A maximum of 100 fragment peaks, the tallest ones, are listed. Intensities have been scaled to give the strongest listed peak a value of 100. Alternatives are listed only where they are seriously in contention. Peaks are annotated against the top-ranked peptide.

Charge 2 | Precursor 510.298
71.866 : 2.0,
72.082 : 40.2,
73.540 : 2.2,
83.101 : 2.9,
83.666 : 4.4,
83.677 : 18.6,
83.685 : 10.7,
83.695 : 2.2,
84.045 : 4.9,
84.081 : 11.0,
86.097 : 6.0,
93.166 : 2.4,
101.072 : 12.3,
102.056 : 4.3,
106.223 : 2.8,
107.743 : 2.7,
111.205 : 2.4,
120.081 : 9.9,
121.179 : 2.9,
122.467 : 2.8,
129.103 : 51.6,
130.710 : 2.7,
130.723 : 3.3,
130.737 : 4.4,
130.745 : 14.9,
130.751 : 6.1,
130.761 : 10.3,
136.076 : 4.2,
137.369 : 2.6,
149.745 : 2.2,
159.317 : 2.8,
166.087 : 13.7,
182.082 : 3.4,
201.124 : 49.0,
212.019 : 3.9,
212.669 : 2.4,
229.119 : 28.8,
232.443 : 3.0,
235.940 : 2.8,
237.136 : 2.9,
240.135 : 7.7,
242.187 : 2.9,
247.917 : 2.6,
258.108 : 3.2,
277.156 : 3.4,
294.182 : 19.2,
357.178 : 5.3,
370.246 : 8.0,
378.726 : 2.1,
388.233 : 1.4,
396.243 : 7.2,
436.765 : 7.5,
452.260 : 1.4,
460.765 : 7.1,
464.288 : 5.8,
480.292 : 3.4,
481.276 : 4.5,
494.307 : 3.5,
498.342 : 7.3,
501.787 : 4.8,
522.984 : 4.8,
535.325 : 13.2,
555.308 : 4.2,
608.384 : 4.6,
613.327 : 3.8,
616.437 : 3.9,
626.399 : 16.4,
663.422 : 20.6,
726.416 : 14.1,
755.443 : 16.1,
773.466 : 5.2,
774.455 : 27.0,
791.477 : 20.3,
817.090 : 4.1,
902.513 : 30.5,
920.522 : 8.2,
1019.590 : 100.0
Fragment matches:
166.087: y1 +F
294.182: y2 +K
464.288: y4 +GI
535.325: y5 +A
663.422: y6 +K
791.477: y7 +Q
396.243: y7++
920.522: y8 +E
460.765: y8++
229.119: b2 +VE
357.178: b3 +Q
613.327: b6 +KAG
726.416: b7 +I
277.156: y2-NH3
774.455: y7-NH3
902.513: y8-H2O
201.124: a2
501.787: prec-NH3++
1019.590: prec
242.187: int. IK
258.108: int. EQ
370.246: int. KAGI
72.082: immonium V
84.045: immonium E-H2O
84.081: immonium K-NH3
86.097: immonium L/I
101.072: immonium Q
102.056: immonium E
120.081: immonium F
Suggested sequence: VEQKAGIKF
Probability correct: 0.99
Modifications: none | Monoisotopic mass: 1018.5811 Da | Matched intensity: 63% | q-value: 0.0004 | Species: Homo sapiens | Neutral mass: 1018.581 Da | Order not shown by the fragments: none

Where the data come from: Origin (species): Homo sapiens. Sample details: material: xenograft tumor from NSG mouse; clinical group: acute myeloid leukemia; extract: MHC class I peptides. The workflow contained no protease digestion step. The spectra were recorded on Q Exactive HF.